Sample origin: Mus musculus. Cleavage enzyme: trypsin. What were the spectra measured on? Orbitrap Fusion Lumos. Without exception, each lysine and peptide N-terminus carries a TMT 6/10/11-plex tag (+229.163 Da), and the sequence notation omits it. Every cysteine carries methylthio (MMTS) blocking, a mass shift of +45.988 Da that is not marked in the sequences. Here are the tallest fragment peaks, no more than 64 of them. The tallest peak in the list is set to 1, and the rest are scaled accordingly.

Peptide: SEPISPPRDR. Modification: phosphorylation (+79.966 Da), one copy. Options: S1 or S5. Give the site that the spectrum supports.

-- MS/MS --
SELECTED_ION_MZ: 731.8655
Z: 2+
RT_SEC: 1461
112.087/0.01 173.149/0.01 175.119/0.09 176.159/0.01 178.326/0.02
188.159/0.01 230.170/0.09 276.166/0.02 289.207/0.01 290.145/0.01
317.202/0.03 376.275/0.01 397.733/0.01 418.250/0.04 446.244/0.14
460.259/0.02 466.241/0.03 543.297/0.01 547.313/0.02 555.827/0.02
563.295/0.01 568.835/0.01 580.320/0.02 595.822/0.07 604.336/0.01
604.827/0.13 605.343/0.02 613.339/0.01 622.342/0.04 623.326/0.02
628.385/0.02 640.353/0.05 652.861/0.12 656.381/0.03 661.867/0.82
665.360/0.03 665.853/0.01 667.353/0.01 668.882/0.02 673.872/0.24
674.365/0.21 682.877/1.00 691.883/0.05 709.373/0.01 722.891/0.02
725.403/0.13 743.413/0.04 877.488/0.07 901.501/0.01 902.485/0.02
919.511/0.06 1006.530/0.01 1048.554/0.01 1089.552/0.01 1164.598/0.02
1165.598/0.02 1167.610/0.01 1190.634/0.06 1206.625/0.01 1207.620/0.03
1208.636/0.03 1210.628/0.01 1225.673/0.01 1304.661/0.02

The peptide is SEPIS[+79.9663]PPRDR; the site is S5. With the modification on S5 there is a fit to b1 at 317.202 and b4 at 656.381; with it on S1 there is not.

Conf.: 99%
Identified fragments: y1 = 175.119; y2 = 290.145; y5 = 640.353; b1 = 317.202; b2 = 446.244; b3 = 543.297; b4 = 656.381; y5-H2O = 622.342; y5-NH3 = 623.326; y6-H3PO4 = 709.373; y8-H3PO4^2 = 460.259; y9-H3PO4 = 1048.554; b5-H3PO4 = 725.403; b7-H3PO4 = 919.511; b9-H3PO4 = 1190.634; b9-H3PO4^2 = 595.822; a1 = 289.207; a2 = 418.250; a4 = 628.385; precursor-H3PO4^2 = 682.877; int PPRD = 466.241; imm(R-NH3) = 112.087; whole tag = 230.170